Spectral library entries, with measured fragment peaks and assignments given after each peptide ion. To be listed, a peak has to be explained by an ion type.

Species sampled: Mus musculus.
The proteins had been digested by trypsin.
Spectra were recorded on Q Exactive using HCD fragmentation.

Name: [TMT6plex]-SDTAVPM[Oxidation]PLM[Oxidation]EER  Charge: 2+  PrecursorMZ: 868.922
158.092 10 y1-17
175.119 57 y1
230.170 50 whole tag
289.207 14 a1
304.162 39 y2
317.202 14 b1
414.223 91 b2-18
432.229 84 b2
505.283 8 a3
533.278 30 b3
576.318 23 a4
586.302 8 b4-18
604.314 100 b4
675.387 39 a5
703.382 95 b5
726.377 15 y6-64
836.926 19 parent-64^2
837.424 26 parent-64^2+i
883.469 15 b7-64
970.464 11 y8-64
Confidence: very strong, 99%

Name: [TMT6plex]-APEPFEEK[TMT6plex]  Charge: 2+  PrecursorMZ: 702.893
102.056 2 immonium E
120.081 4 immonium F
199.108 4 internal-PE-28
217.134 7 internal-PF-28
227.103 6 internal-PE
230.170 100 whole tag
245.129 5 internal-PF
273.213 37 a1
301.208 43 b1
374.171 5 internal-EPF
376.276 26 y1
398.261 3 b2
439.745 4 y5^2
487.309 3 y2-18
499.309 8 a3
503.215 2 internal-EPFE
505.319 16 y2
527.304 13 b3
616.353 3 y3-18
634.361 10 y3
781.431 4 y4
878.484 28 y5
900.469 2 b6
1104.579 13 y7
Confidence: very strong, 99%

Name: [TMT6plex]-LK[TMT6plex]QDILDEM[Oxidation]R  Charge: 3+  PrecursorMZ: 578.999
102.055 4 immonium E
112.087 6 immonium R-17
158.092 12 y1-17
175.119 31 y1
230.170 55 whole tag
258.156 50 y2-64
315.259 8 a1
322.154 6 y2
343.254 8 b1
350.760 7 b2^2
387.199 32 y3-64
414.788 6 b3^2
472.302 100 b4^2
528.845 15 b5^2
557.666 36 parent-64^3
585.387 10 b6^2
615.309 4 y5-64
642.899 49 b7^2
707.422 9 b8^2
728.394 12 y6-64
Confidence: very strong, 99%

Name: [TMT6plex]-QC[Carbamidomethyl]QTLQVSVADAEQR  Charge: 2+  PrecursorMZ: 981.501
112.088 4 immonium R-17
158.093 10 y1-17
175.119 32 y1
230.171 66 whole tag
286.152 19 y2-17
303.178 72 y2
330.234 22 a1
358.229 44 b1
490.265 8 a2
503.258 100 y4
518.260 14 b2
618.324 8 a3
646.319 23 b3
689.321 9 y6
719.371 9 a4
729.354 4 b4-18
747.366 27 b4
832.456 8 a5
860.452 22 b5
875.420 13 y8
974.489 15 y9
988.509 28 b6
1087.576 10 b7
Confidence: very strong, 99%

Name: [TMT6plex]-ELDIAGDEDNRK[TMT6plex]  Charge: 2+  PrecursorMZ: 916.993
230.170 100 whole tag
331.218 17 a1
359.213 43 b1
376.276 47 y1
444.302 7 a2
472.298 13 b2
587.324 98 b3
623.833 13 y9^2
629.394 21 y3-17
646.419 62 y3
700.406 11 b4
761.447 7 y4
771.444 9 b5
890.488 20 y5
908.482 20 parent-17^2
943.494 15 b7
1062.536 4 y7
1187.559 10 b9
1246.660 16 y9
Confidence: very strong, 99%